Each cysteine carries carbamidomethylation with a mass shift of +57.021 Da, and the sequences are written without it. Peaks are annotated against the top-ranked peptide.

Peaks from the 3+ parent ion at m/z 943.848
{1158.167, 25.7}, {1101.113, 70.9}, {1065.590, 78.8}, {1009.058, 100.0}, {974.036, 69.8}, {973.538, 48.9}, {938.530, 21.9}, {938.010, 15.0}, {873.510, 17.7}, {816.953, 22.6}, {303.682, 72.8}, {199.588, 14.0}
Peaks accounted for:
816.95 y(15)(2+)
873.51 y(16)(2+)
938.01 y(17)(2+)
973.54 y(18)(2+)
974.04 y(18)(2+) isotope
1009.06 y(19)(2+)
1065.59 y(20)(2+)
1101.11 y(21)(2+)
Candidate sequences:
1. AEDEALALAAEIGYPLVVRPSYVLGGR (confidence 90%)
Neutral mass: 2828.522 Da | Order taken from the database: A1-L6, G13-R27

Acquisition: Sample from Burkholderia sp. H5.7(2011). Two Burkholderia strains isolated from uranium-contaminated soil were grown in microcosms with or without uranyl nitrate to study how they cope with uranium stress. Cell proteomes from treated and untreated cultures at day 1, the time of maximum uranium depletion, were compared by label-free shotgun proteomics alongside genome sequencing. Cell pellets lysed in SDS buffer with freeze-thaw and bead beating; SDS-PAGE lanes cut into four sections, in-gel trypsin digestion; nanoLC C18 60 min gradient, Q Exactive HF data-dependent MS/MS; three technical replicates. Digestion was done with trypsin.